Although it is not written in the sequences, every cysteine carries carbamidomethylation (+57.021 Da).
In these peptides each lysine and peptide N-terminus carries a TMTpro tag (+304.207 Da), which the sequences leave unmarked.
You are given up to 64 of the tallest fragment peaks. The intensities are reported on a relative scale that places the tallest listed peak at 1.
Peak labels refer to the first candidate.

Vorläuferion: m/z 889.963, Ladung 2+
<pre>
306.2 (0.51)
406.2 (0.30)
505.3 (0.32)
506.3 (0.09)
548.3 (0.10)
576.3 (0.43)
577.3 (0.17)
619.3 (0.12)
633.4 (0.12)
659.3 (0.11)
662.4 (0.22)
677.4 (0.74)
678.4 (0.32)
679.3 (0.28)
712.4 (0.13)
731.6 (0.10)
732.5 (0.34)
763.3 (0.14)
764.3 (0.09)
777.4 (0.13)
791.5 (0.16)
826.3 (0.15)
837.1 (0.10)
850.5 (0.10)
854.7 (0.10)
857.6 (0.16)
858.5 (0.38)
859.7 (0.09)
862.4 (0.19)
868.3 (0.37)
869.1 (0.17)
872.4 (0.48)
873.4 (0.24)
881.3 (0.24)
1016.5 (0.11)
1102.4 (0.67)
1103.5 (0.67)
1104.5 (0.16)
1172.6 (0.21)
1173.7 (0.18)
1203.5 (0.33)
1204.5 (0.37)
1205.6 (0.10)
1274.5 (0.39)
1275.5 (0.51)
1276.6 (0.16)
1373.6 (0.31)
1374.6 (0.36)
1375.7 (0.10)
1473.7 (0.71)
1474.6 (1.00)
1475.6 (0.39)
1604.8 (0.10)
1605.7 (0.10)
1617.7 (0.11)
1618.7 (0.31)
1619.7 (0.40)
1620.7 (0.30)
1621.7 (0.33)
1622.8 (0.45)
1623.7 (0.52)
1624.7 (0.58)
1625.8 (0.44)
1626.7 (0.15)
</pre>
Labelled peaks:
- y2 +MR, 306.2
- y6, 763.3
- y9 +PNQ, 1102.4
- y10 +T, 1203.5
- y11 +A, 1274.5
- y12 +V, 1373.6
- b1 +T, 406.2
- b2 +V, 505.3
- b3 +A, 576.3
- b4 +T, 677.4
- b7 +PNQ, 1016.5
- b9 +GV, 1172.6
- b11 +WD, 1473.7
- b12 +M, 1604.8
- b4-H2O, 659.3
- a3, 548.3
- b2 isotope, 506.3
- b3 isotope, 577.3
- b4 isotope, 678.4
- b9 isotope, 1173.7
- b12 isotope, 1605.7
Interpretation: TVATPNQGVWDMR [firm]
Chemical formula: C71[13C]7H124N20[15N]2O23S; Calculated monoisotopic mass: 1777.9106 Da; Backbone bonds with an ion: 8 of 12; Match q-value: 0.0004; Protein match: Protein argonaute-4 (AGO4, Q9HCK5); Residues: 418-430; Protein's organism: Homo sapiens; Measured neutral mass: 1777.911 Da

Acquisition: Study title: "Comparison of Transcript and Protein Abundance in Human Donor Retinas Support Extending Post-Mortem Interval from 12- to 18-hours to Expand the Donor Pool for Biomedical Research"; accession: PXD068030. This one is from Homo sapiens. Recorded for this sample: material: retina (macular punch inferior to fovea); mixed in multiplex: post-mortem interval 12 h and 18 h, 7 donors; fraction: high pH fraction 23% acetonitrile. The peptides result from digestion with trypsin. Peptides were fragmented with CID and the spectra were recorded on Orbitrap Eclipse. Expect fragment mass errors of up to 0.5 m/z.